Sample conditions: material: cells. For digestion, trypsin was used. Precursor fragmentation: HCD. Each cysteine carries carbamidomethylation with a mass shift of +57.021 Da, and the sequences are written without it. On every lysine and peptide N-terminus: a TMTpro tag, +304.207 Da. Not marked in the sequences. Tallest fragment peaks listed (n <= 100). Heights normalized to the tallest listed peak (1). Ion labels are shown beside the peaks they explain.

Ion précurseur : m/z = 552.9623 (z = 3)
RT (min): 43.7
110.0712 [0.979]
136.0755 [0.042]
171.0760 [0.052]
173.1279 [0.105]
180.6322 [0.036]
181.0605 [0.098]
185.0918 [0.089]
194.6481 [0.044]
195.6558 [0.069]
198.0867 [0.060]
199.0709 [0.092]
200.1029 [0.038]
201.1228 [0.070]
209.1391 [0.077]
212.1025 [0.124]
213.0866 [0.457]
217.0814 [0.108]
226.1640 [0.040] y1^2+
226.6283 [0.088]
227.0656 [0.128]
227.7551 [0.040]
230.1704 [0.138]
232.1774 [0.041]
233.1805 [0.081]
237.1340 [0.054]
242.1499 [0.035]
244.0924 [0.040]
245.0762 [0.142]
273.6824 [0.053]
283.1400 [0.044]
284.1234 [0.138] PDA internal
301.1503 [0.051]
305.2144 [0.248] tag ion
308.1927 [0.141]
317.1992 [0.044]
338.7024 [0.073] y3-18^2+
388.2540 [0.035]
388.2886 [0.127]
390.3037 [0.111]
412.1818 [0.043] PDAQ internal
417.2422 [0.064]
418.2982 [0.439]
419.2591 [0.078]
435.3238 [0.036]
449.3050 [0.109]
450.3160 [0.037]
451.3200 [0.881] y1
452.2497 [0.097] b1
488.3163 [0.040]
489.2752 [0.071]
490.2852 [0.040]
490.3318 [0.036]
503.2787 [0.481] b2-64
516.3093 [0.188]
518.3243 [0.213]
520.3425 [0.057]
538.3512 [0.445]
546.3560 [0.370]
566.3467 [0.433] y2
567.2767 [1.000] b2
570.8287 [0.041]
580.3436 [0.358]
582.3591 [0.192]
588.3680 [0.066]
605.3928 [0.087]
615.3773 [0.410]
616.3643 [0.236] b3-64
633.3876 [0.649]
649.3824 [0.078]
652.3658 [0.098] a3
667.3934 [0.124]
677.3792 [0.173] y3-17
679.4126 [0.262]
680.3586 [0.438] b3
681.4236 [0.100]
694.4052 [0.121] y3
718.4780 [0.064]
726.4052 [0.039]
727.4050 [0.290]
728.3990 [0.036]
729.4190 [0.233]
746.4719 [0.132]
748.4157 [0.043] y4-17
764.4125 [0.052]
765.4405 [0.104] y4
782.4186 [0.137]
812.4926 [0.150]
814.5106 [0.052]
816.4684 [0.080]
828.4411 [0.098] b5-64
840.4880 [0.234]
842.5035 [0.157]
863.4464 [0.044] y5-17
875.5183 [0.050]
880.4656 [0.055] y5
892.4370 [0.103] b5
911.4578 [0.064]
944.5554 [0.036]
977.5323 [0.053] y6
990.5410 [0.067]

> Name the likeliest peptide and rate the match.
M[+15.9949]DLPDAQDK
Probability: 99%

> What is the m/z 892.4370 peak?
The peak at m/z 892.4370 is b5: the first 5 residues (MDLPD), charge 1+.

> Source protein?
GTP-binding protein 10 (GTPBP10, A4D1E9), residues 280 to 288.

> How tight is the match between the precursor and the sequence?
Using the theoretical m/z of 552.9635, one obtains an error of -2.1 ppm.

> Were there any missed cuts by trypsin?
No missed cleavages.